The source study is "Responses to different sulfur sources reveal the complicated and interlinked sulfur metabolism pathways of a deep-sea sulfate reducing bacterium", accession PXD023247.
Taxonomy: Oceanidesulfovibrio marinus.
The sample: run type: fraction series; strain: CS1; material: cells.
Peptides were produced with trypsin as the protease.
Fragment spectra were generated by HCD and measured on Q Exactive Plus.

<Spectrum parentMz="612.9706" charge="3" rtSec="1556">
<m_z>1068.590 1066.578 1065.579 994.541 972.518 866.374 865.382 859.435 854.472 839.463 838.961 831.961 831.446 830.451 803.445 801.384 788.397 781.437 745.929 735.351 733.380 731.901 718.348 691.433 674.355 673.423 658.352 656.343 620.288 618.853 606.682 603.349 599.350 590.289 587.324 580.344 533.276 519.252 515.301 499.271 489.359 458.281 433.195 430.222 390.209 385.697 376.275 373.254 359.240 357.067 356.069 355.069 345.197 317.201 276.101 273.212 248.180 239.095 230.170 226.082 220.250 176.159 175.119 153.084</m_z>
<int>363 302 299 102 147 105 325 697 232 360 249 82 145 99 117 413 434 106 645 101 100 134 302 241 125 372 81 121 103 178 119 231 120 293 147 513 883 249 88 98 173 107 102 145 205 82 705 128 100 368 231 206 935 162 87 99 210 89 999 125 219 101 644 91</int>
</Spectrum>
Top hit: [+229.1629]-IDESNAIM[+15.9949]QAESQR - 98%
Modified residues: a TMT 6/10/11-plex tag on the N-terminus and oxidation on M8
Molecular formula: C71[13C]4H126N21[15N]O29S
Calculated monoisotopic mass: 1835.8886 Da
Share of listed intensity explained: 33%
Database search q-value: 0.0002
Neutral mass: 1835.890 Da
Residues the ladder does not order: I1-D2, S12-Q13
Peak labels: [(175.119, "y1+"), (230.170, "cleaved tag"), (390.209, "y3+"), (433.195, "y7++"), (458.281, "b2+"), (519.252, "y4+"), (587.324, "b3+"), (590.289, "y5+"), (656.343, "b4-H2O+"), (674.355, "b4+"), (718.348, "y6+"), (788.397, "b5+"), (801.384, "y7-CH4SO+"), (859.435, "b6+"), (865.382, "y7+"), (972.518, "b7+")]